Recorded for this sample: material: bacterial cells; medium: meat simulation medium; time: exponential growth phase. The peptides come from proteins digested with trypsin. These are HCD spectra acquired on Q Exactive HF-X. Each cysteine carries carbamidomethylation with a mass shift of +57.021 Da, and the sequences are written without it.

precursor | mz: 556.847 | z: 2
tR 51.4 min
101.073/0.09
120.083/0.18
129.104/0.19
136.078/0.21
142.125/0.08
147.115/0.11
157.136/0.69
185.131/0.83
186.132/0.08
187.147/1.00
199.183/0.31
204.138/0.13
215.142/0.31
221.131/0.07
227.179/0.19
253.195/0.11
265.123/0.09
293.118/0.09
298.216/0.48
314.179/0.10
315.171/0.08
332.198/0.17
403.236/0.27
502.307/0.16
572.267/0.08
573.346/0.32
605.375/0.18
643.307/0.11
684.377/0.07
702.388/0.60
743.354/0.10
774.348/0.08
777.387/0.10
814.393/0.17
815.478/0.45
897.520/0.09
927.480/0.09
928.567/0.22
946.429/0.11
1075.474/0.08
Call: ALLLEAVAQGK
Chance of being right: 99%
Modifications: none
Elemental formula: C50H89N13O15
Calculated monoisotopic mass: 1111.6601 Da
Explained intensity: 60%
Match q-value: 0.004
Taxon: Brochothrix thermosphacta
Neutral mass: 1111.679 Da
Fragment matches: 101.07 is Q immonium | 129.10 is y1-18 | 147.12 is y1 | 157.14 is a2 | 185.13 is b2 | 199.18 is LL-28 internal | 204.14 is y2 | 227.18 is LL internal | 298.22 is b3 | 315.17 is y3-17 | 332.20 is y3 | 403.24 is y4 | 502.31 is y5 | 573.35 is y6 | 684.38 is y7-18 | 702.39 is y7 | 815.48 is y8 | 928.57 is y9